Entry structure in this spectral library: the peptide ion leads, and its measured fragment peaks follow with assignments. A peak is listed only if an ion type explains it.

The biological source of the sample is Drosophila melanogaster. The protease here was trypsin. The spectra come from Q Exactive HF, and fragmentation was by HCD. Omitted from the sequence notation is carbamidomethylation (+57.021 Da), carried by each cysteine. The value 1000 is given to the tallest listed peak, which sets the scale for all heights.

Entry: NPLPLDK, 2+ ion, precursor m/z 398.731
- 70.066 (I=716) "imm. P"
- 84.081 (I=167) "imm. K-NH3"
- 86.097 (I=1000) "imm. L/I"
- 87.056 (I=138) "a1"
- 129.102 (I=181) "y1-H2O"
- 130.086 (I=106) "y1-NH3"
- 147.113 (I=196) "y1"
- 183.149 (I=250) "int PL-CO"
- 184.108 (I=81) "a2"
- 195.076 (I=77) "b2-NH3"
- 211.144 (I=135) "int PL"
- 212.103 (I=303) "b2"
- 262.140 (I=183) "y2"
- 308.160 (I=98) "b3-NH3"
- 325.187 (I=67) "b3"
- 326.171 (I=111) "int PLD"
- 341.710 (I=83) "y6(2+)"
- 375.219 (I=55) "y3"
- 454.266 (I=18) "y4-H2O"
- 472.274 (I=716) "y4"
- 585.361 (I=28) "y5"
ID confidence: confident

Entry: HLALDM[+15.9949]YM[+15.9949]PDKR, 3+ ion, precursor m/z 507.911
- 110.072 (I=829) "imm. H"
- 136.076 (I=841) "imm. Y"
- 157.133 (I=172) "int LA-CO"
- 175.119 (I=539) "y1"
- 185.128 (I=48) "int LA"
- 223.156 (I=332) "a2"
- 251.150 (I=411) "b2"
- 258.150 (I=84) "y4(2+)"
- 300.157 (I=46) "int ALD"
- 303.214 (I=1000) "y2"
- 322.188 (I=68) "b3"
- 349.169 (I=93) "b6(2+)"
- 418.236 (I=58) "y3"
- 498.270 (I=48) "y4-NH3"
- 515.294 (I=546) "y4"
- 550.295 (I=277) "b5"
- 598.329 (I=165) "y5-CH4SO"
- 633.335 (I=61) "b6-CH4SO"
- 662.332 (I=75) "y5"
- 697.339 (I=320) "b6"
- 761.391 (I=63) "y6-CH4SO"
- 825.378 (I=58) "y6"
- 860.393 (I=75) "b7"
- 1023.461 (I=54) "y8-CH4SO"
ID confidence: confident